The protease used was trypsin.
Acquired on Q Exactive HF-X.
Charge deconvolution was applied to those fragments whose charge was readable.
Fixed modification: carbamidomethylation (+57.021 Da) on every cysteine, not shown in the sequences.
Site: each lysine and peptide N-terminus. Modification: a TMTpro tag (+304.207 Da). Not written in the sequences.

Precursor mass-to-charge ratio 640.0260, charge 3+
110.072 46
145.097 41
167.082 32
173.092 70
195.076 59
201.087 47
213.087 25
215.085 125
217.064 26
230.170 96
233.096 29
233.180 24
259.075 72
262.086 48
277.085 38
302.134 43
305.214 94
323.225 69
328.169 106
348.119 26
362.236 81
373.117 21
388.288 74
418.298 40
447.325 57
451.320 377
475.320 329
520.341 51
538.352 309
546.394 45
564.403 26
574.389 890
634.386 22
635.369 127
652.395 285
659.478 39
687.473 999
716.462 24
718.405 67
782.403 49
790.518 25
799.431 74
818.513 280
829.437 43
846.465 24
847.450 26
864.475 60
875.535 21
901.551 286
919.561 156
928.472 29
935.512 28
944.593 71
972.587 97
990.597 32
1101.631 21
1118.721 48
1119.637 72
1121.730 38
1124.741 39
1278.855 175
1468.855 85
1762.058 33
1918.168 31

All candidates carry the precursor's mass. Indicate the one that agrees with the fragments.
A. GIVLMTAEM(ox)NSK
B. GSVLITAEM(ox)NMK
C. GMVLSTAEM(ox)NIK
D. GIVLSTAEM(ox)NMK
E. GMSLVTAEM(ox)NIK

A - GIVLMTAEM(ox)NSK. b and y ions with a match: 13 for A, 3 for B, 3 for C, 6 for D and 3 for E.

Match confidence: almost certain
Annotated peaks: 687.473 (b(4)), 574.389 (b(3)), 451.320 (y(1)), 475.320 (b(2)), 538.352 (y(2)), 901.551 (b(6)-H2O), 652.395 (y(3)), 818.513 (b(5)), 919.561 (b(6)), 635.369 (y(3)-NH3), 215.085 (int MT-H2O), 972.587 (b(7)-H2O), 305.214 (whole tag), 362.236 (b(1)), 799.431 (y(4)), 1119.637 (b(8)), 259.075 (int EM(ox)-H2O), 173.092 (int TA), 864.475 (y(5)-CH4SO), 447.325 (a(2)), 520.341 (y(2)-H2O), 782.403 (y(4)-NH3), 262.086 (int M(ox)N), 201.087 (int AE), 546.394 (a(3)), 302.134 (int TAE), 145.097 (int TA-CO), 659.478 (a(4)), 277.085 (int EM(ox)), 990.597 (b(7)), 928.472 (y(5)), 233.096 (int MT), 935.512 (y(6)-CH4SO), 790.518 (a(5)), 634.386 (y(3)-H2O), 1101.631 (b(8)-H2O)